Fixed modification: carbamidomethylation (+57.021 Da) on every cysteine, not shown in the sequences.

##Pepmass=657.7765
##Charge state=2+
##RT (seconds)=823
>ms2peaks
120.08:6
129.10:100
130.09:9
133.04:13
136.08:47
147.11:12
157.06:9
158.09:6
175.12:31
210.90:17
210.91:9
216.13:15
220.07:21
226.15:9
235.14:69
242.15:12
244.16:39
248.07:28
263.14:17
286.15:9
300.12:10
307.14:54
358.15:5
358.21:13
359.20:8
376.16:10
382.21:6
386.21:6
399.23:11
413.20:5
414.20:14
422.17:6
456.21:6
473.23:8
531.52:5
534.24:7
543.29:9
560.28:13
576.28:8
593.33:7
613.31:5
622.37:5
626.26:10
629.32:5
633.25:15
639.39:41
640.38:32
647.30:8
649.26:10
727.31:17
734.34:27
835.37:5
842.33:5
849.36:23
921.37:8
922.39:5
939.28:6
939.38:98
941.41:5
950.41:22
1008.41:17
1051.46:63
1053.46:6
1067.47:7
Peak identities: y1 = 147.11 | y2 = 307.14 | y3 = 422.17 | y5 = 626.26 | y6 = 727.31 | y7 = 842.33 | y8 = 939.38 | y9 = 1067.47 | y9 2+ = 534.24 | b2 = 248.07 | b3 = 376.16 | b9 = 1008.41 | y1-H2O = 129.10 | y1-NH3 = 130.09 | y8-H2O = 921.37 | b3-H2O = 358.15 | a1 = 133.04 | a2 = 220.07 | prec-NH3 2+ = 649.26 | int(PDTGFD) = 633.25 | immonium F = 120.08
ID: CSKPDTGFDCK [99%]
Modified residues: only the fixed ones
Formula: C53H83N15O20S2
Calculated mass: 1313.5380 Da
Intensity explained: 40%
Cleavages seen: 8 of 10
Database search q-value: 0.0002
Source protein: Secreted protein PRY1-like (LOC116302439, A0A6P8IMI0)
Location: 441-451
Observed mass: 1313.538 Da
Order not fixed by the main ion series: C1-S2, G7-F8

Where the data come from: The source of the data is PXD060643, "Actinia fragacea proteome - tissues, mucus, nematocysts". Derived from Actinia fragacea. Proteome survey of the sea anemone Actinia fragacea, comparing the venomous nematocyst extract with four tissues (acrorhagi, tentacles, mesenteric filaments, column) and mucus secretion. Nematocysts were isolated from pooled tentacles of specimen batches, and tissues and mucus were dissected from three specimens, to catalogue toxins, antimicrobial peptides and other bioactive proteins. Recorded for this sample: material: nematocysts; extract: SDT buffer protein extract, trypsin digest. Cleavage enzyme: trypsin. Instrument for these spectra: Q Exactive HF.